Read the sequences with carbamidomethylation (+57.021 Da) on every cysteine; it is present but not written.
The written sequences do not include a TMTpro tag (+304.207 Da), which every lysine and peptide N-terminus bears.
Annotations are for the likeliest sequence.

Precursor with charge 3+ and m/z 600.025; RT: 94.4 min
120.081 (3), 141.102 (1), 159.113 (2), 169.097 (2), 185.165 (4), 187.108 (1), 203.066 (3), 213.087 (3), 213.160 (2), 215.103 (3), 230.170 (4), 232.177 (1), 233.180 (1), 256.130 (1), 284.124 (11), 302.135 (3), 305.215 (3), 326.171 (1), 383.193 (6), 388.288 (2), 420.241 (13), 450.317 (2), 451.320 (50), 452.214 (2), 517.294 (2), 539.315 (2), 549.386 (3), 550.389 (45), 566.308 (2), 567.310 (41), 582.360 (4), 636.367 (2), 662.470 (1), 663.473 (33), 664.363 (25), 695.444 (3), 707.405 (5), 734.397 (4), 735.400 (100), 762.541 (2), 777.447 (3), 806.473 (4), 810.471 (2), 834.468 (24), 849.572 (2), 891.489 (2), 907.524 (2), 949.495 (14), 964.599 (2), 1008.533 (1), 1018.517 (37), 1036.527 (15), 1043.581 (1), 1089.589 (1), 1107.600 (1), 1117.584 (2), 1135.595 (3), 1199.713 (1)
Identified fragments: 451.32 (y1+), 550.39 (y2+), 663.47 (y3+), 762.54 (y4+), 849.57 (y5+), 964.60 (y6+), 420.24 (b1+), 567.31 (b2+), 664.36 (b3+), 735.40 (b4+), 834.47 (b5+), 949.50 (b6+), 1036.53 (b7+), 1135.60 (b8+), 1018.52 (b7-H2O+), 1117.58 (b8-H2O+), 539.32 (a2+), 636.37 (a3+), 707.41 (a4+), 806.47 (a5+), 1008.53 (a7+), 1107.60 (a8+), 141.10 (int(PA-CO)), 159.11 (int(SV-CO)), 169.10 (int(PA)), 185.17 (int(VL-CO)), 187.11 (int(SV)), 203.07 (int(DS)), 213.16 (int(VL)), 215.10 (int(VD)), 284.12 (int(VDS-H2O)), 302.14 (int(VDS)), 383.19 (int(PAVD)), 120.08 (immonium F), 305.22 (tag ion)
Proposed peptides:
- DFPAVDSVLVK 99%
Chemical formula: C71[13C]14H138N14[15N]4O23
Intensity explained: 91%
Backbone bonds with an ion: 10 of 10
Neutral mass: 1797.053 Da
Residues the ladder does not order: none
Probable co-eluting peptide: DPFLNPDLMK, 3+, precursor 600.01. Ions: 517.29 (b2+), 582.36 (y2+), 695.44 (y3+), 777.45 (b4+), 810.47 (y4+), 891.49 (b5+), 907.52 (y5+)

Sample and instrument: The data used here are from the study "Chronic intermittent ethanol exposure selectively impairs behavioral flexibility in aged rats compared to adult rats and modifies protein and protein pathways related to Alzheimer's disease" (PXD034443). Sample species: Rattus norvegicus. Sample details: material: hippocampus; time: young adult (8 weeks old at start); tmt mix: ethanol gavage and water gavage rats; fraction: 5. Proteins were subjected to digestion with trypsin. MS instrument: Q Exactive HF.